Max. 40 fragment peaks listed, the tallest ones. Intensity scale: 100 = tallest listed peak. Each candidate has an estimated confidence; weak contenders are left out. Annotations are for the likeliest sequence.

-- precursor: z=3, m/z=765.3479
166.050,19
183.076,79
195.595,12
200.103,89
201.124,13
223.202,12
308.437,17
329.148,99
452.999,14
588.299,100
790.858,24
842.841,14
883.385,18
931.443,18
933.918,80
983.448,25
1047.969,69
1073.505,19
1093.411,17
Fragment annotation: 588.299 -> y5 | 931.443 -> y9 | 1073.505 -> y11 +AA | 883.385 -> y17++ | 933.918 -> y18++ +T | 983.448 -> y19++ +V | 1047.969 -> y20++ +E | 200.103 -> b2 +AQ | 329.148 -> b3 +E | 183.076 -> b2-NH3 | 201.124 -> internal VT
Best hit: AQEVTADNNQQAASGAQPEQSK plus a sodium ion in place of a proton (+21.982 Da), site not determined, low
Neutral mass: 2293.022 Da

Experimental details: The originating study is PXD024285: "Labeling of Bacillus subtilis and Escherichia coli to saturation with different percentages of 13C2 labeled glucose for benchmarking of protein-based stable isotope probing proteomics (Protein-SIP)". The study's record names Escherichia coli and Bacillus subtilis subsp. subtilis 6051-HGW. The sample: strain: K12; material: cells; medium: M9 minimal medium with glucose; treatment: glucose-2-13C labeling; dose: 0% 13C2 glucose (natural abundance). Proteins were subjected to digestion with trypsin. Spectra were recorded on Q Exactive Plus using HCD fragmentation.